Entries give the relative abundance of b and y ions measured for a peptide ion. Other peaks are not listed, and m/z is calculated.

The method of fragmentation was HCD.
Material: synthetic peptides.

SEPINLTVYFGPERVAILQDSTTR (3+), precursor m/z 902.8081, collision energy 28
175.119 43 y1
217.082 49 b2
314.135 27 b3
427.219 11 b4
464.246 30 y4
541.262 5 b5
630.357 11 y11^2+
654.346 16 b6
743.405 19 y13^2+
755.393 8 b7
771.915 62 y14^2+
820.416 14 y7
845.450 41 y15^2+
854.462 8 b8
926.981 89 y16^2+
976.515 46 y17^2+
1004.537 8 y9
1017.525 5 b9
1027.039 97 y18^2+
1083.581 41 y19^2+
1140.603 100 y20^2+
1197.145 16 y21^2+
1245.671 38 y22^2+

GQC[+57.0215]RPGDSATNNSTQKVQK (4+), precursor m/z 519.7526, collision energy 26
147.113 4 y1
186.087 17 b2
251.613 2 b4^2+
275.171 2 y2
374.240 1 y3
386.164 1 b7^2+
409.740 1 y7^2+
466.762 1 y8^2+
502.219 2 b4
523.783 4 y9^2+
525.597 2 y15^3+
574.307 8 y10^2+
577.631 7 y16^3+
609.826 4 y11^2+
630.393 2 y5
630.974 100 y17^3+
653.341 6 y12^2+
710.855 2 y13^2+
731.441 3 y6
739.366 2 y14^2+
787.892 3 y15^2+
818.473 2 y7

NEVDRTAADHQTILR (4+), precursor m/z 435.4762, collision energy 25
175.119 6 y1
244.093 9 b2
288.203 7 y2
315.700 2 y5^2+
384.230 16 y6^2+
401.287 6 y3
427.906 11 y11^3+
441.743 8 y7^2+
466.248 90 y12^3+
477.262 39 y8^2+
499.271 100 y13^3+
502.335 20 y4
512.780 13 y9^2+
542.285 28 y14^3+
563.304 2 y10^2+
630.393 13 y5

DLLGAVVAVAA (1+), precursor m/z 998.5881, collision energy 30
229.118 13 b2
260.160 3 y3
342.202 12 b3
399.224 29 b4
470.261 98 b5
569.329 100 b6
668.398 55 b7
739.435 70 b8
838.503 12 b9